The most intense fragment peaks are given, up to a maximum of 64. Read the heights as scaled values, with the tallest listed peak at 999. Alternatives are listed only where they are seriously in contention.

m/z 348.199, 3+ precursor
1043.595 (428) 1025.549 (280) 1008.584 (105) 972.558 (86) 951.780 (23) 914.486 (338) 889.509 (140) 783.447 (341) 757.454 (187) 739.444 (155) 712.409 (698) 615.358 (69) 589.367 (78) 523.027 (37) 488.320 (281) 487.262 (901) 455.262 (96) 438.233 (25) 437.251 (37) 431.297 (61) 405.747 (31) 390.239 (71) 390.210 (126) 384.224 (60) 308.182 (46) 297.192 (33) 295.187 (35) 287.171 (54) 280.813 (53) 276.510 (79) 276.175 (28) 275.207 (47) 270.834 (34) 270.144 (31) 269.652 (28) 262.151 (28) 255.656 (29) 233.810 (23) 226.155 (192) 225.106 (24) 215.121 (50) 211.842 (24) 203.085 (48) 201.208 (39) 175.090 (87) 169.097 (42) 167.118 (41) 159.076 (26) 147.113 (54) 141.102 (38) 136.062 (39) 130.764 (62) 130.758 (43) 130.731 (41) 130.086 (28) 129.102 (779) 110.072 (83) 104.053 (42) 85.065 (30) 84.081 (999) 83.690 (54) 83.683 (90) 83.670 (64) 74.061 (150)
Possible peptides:
* KMAPKPQSR (confidence 99%)
PTMs: none; Chemical formula: C44H79N15O12S; Monoisotopic mass: 1041.5753 Da; Explained intensity: 43%; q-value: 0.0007; Protein: PWWP domain-containing protein 2A (PWWP2A, Q96N64); Organism: Homo sapiens; Neutral mass: 1041.575 Da; Order not fixed by the main ion series: S8-R9
Annotation: immonium K-NH3 = 84.081; y4 = 487.262; y6 = 712.409; y7 = 783.447; y8 = 914.486; y3 = 390.210; y5 = 615.358; y5++ = 308.182; immonium M = 104.053; int APK = 297.192; y2 = 262.151
Probable second peptide in the scan: KSAPATGGVKK, charge 3, m/z 348.54; its peaks: y1 = 147.113; y2 = 275.207; b3 = 287.171; b4 = 384.224; y4 = 431.297; b5 = 455.262; y5 = 488.320; y6 = 589.367; y8 = 757.454

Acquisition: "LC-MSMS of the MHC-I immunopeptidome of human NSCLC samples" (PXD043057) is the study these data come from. Source species: Homo sapiens. Sample conditions: material: lung tumor tissue; clinical group: non-small cell lung carcinoma; extract: MHC class I immunoprecipitation (W6/32), eluted peptides. Enzyme field: none; sample not digested. Data acquired on orbitrap.